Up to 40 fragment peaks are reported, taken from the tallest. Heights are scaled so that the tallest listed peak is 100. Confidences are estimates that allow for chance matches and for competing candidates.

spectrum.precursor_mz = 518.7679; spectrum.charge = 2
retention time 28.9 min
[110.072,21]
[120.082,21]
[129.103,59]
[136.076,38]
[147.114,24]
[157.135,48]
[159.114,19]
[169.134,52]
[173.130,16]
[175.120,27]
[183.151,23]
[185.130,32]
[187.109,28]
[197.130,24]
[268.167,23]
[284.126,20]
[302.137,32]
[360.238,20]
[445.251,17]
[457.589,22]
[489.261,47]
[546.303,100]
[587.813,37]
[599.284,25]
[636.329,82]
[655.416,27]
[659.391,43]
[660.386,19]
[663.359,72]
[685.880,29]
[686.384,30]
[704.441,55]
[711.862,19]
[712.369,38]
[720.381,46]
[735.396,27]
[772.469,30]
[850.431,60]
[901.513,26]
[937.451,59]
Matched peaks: 120.082 is imm. F; 159.114 is a(2); 175.120 is y(1); 187.109 is b(2); 284.126 is b(3)-H2O; 302.137 is b(3); 489.261 is y(4); 636.329 is y(5); 735.396 is y(6); 850.431 is y(7); 937.451 is y(8)
Proposed sequence: VSDVFGAWR
Chance of being right: 99%
Calculated mass: 1035.5138 Da | Explained intensity: 29% | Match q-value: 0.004 | Source protein: Protein FixC (DEACI_2543, A0A8S0VXG4) | Protein positions: 419-427 | Organism: Acididesulfobacillus acetoxydans | Precursor neutral mass: 1035.521 Da | Specificity: one end was not made by the enzyme

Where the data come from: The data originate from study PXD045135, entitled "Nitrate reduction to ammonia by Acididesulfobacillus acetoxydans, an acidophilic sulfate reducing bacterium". Origin (species): Acididesulfobacillus acetoxydans. Sample conditions: strain: DSM 29876; material: cells; medium: anoxic basal medium with glycerol and yeast extract; time: mid-exponential phase; treatment: sulfate as electron acceptor (20 mM sulfate). Cleaved with trypsin. Measured on Orbitrap Exploris 480 (HCD).